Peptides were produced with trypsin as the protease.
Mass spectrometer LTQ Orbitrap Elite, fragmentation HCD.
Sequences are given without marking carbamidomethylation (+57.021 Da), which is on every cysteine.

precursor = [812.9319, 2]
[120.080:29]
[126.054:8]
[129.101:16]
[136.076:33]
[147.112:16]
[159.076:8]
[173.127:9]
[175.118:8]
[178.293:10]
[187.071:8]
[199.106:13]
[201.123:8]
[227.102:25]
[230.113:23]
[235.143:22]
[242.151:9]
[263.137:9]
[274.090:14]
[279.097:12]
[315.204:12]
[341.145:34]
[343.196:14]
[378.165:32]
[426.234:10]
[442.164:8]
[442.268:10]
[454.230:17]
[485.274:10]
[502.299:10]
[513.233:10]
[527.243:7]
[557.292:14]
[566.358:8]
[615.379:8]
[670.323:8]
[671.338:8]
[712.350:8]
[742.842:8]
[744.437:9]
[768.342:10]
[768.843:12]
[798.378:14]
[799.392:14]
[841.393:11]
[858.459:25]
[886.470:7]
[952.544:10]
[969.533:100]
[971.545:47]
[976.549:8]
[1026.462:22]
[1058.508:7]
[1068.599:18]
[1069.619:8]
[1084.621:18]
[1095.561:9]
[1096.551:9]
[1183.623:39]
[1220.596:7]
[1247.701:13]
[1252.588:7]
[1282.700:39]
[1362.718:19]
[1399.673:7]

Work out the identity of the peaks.
y1-H2O 129.101 | immonium Y 136.076 | y1 147.112 | a2 235.143 | b2 263.137 | b3 378.165 | y4-NH3 485.274 | y4 502.299 | y5 615.379 | y6 744.437 | y7 858.459 | y8 971.545 | y9 1084.621 | y10 1247.701 | y11 1362.718

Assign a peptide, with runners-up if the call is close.
VYDYILNEIQQVK (prob. 99%)

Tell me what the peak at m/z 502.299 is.
m/z 502.299 is identified as y4, representing the last 4 residues (QQVK), charge 1+.